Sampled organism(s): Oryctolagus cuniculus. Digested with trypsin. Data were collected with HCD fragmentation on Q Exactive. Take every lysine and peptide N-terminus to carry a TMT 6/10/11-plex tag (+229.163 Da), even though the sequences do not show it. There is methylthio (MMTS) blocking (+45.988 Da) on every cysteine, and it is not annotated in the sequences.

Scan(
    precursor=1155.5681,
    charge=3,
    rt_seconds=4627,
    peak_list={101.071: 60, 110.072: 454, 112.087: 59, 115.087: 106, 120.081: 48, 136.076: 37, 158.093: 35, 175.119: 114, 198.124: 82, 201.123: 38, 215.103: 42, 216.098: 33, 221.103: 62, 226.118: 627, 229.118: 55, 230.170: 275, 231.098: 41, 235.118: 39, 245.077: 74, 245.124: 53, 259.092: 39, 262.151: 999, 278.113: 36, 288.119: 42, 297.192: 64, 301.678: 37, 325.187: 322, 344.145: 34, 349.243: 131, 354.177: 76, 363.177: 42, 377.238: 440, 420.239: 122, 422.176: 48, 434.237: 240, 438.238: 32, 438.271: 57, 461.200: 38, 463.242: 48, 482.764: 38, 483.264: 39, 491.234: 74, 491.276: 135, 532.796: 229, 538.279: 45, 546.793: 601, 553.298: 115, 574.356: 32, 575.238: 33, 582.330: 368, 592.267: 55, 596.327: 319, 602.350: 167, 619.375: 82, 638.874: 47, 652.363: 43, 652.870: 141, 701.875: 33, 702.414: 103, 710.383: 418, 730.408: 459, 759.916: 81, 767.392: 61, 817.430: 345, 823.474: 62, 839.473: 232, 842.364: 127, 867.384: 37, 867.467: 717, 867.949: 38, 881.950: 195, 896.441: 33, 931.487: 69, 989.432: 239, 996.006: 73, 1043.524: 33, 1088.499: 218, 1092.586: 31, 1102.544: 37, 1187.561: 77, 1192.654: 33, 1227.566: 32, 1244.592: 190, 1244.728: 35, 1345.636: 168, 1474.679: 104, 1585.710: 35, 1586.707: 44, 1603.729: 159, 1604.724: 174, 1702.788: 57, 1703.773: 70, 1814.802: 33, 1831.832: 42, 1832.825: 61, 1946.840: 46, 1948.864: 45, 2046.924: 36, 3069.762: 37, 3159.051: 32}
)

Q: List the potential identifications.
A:
1) FPQQHPQVIDVDEVEETGVVFSYNTDSR | 99%

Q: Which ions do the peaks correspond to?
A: 175.12 y1 +R, 262.15 y2 +S, 592.27 y5 +NTD, 842.36 y7 +SY, 989.43 y8 +F, 1088.50 y9 +V, 1187.56 y10 +V, 1244.59 y11 +G, 1345.64 y12 +T, 1474.68 y13 +E, 1603.73 y14 +E, 1702.79 y15 +V, 1831.83 y16 +E, 377.24 b1 +F, 602.35 b3 +PQ, 730.41 b4 +Q, 867.47 b5 +H, 434.24 b5^2+, 482.76 b6^2+ +P, 1092.59 b7 +Q, 546.79 b7^2+, 596.33 b8^2+ +V, 652.87 b9^2+ +I, 710.38 b10^2+ +D, 759.92 b11^2+ +V, 817.43 b12^2+ +D, 881.95 b13^2+ +E, 931.49 b14^2+ +V, 996.01 b15^2+ +E, 158.09 y1-NH3, 245.12 y2-NH3, 461.20 y4-NH3, 575.24 y5-NH3, 1227.57 y11-NH3, 1585.71 y14-H2O, 1586.71 y14-NH3, 1814.80 y16-NH3, 538.28 b7-NH3^2+, 701.88 b10-NH3^2+, 1102.54 b17-NH3^2+, 349.24 a1, 574.36 a3, 702.41 a4, 839.47 a5, 198.12 internal-PQ-CO, 201.12 internal-ID-CO, 215.10 internal-DV, 216.10 internal-NT, 226.12 internal-PQ, 229.12 internal-ID, 231.10 internal-ET, 235.12 internal-HP, 245.08 internal-DE, 259.09 internal-EE, 278.11 internal-YN, 288.12 internal-ETG, 325.19 internal-PQV, 344.15 internal-VDE, 354.18 internal-PQQ, 363.18 internal-QHP, 438.27 internal-PQVI, 491.23 internal-PQQH, 553.30 internal-PQVID, 652.36 internal-PQVIDV, 101.07 imm(Q), 110.07 imm(H), 112.09 imm(R-NH3), 120.08 imm(F), 136.08 imm(Y), 230.17 tag ion, 483.26 b6^2+ iso1, 1604.72 y14 iso1, 1832.83 y16 iso1

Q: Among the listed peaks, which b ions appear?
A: b1, b3, b4, b5, b6, b7, b8, b9, b10, b11, b12, b13, b14 and b15.

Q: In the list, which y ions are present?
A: y1, y2, y5, y7, y8, y9, y10, y11, y12, y13, y14, y15 and y16.